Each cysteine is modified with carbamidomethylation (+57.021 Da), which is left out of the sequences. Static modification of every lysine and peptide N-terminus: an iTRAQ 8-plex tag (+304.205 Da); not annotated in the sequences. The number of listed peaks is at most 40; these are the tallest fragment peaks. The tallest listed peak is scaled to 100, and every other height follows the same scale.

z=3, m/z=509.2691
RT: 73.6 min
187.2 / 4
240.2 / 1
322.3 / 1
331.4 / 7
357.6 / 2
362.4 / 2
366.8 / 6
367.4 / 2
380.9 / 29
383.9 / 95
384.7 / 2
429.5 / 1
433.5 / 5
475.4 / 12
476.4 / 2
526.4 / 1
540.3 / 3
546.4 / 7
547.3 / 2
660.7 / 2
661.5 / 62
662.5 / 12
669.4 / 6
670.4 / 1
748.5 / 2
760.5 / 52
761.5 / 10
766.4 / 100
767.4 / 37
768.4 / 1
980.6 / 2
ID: GIADVPEW(+31.99)FR - probable, 90%
Elemental formula: C63[13C]7H104N17[15N]O20 | Precursor mass error: -1.6 ppm | Share of listed intensity explained: 95% | Cleavages seen: 8 of 9 | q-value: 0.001 | Protein match: Acetoacetyl-CoA synthetase (Aacs, Q9JMI1) | Location: 86-95 | Neutral mass: 1524.785 Da
Explained peaks: y2 (322.3); b4^2+ (331.4); b1 (362.4); b5^2+ (380.9); y5^2+ (383.9); y6^2+ (433.5); b2 (475.4); b2 M+1 (476.4); y3 (540.3); b3 (546.4); b3 M+1 (547.3); b4 (661.5); b4 M+1 (662.5); y4 (669.4); y4 M+1 (670.4); b5 (760.5); b5 M+1 (761.5); y5 (766.4); y5 M+1 (767.4); y7 (980.6)

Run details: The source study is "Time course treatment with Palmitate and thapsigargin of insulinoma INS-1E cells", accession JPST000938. The sample derives from Rattus rattus. Experimental condition: material: INS-1E insulinoma cells; strain: INS-1E. The enzyme used for digestion was trypsin. Spectra were acquired by CID fragmentation; the instrument was LTQ Orbitrap Velos. MS2 resolution: low (0.5 m/z tolerance).